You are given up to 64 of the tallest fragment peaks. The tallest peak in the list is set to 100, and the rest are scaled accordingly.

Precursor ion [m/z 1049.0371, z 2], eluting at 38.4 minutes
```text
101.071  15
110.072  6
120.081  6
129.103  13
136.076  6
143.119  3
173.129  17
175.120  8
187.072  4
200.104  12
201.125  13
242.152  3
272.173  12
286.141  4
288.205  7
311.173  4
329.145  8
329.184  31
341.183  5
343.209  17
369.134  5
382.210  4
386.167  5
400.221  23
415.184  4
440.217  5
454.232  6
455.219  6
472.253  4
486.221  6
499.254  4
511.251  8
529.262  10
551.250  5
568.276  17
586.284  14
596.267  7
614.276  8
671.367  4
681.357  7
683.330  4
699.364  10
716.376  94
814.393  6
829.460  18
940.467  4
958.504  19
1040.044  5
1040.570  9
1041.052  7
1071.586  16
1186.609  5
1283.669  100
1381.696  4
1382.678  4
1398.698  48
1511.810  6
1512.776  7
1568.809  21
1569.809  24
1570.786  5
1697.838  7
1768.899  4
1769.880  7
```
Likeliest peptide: SIQAEGIDPDIEIPFEAPR (0.99)
Modified residues: none | Calculated monoisotopic mass: 2096.0426 Da | Precursor mass error: +8.1 ppm | Explained intensity: 82% | Cleavages seen: 16 of 18 | Protein: Carboxyl-terminal protease (DVU_2336, Q729L4) | Organism: Nitratidesulfovibrio vulgaris | Neutral mass: 2096.060 Da | Stretches of unproven order: S1-I2, P14-F15
Interpreted peaks: 101.071 [imm. Q], 120.081 [imm. F], 173.129 [a2+], 175.120 [y1+], 187.072 [internal EG], 200.104 [internal QA], 201.125 [b2+], 242.152 [internal IQ], 272.173 [y2+], 286.141 [internal GID], 311.173 [b3-H2O+], 329.145 [internal QAE], 329.184 [b3+], 343.209 [y3+], 382.210 [b4-H2O+], 386.167 [internal QAEG], 400.221 [b4+], 415.184 [internal EGID], 455.219 [y4-NH3+], 472.253 [y4+], 511.251 [b5-H2O+], 529.262 [b5+], 568.276 [b6-H2O+], 586.284 [b6+], 681.357 [b7-H2O+], 699.364 [b7+], 716.376 [y6+], 814.393 [b8+], 829.460 [y7+], 940.467 [y17-NH3++], 958.504 [y8+], 1040.044 [precursor-H2O++], 1071.586 [y9+], 1186.609 [y10+], 1283.669 [y11+], 1381.696 [b13+], 1398.698 [y12+], 1568.809 [y14+], 1569.809 [y14+ 13C], 1697.838 [y15+], 1768.899 [y16+]

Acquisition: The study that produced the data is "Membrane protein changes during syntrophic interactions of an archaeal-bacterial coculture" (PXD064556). The study's record names Nitratidesulfovibrio vulgaris str. Hildenborough and Methanococcus maripaludis S2. Experimental condition: material: whole cells; medium: CCMA medium, anaerobic, 37 °C; time: stationary phase. Enzyme: trypsin. Fragmentation was carried out by HCD, with Orbitrap Exploris 480 as the instrument.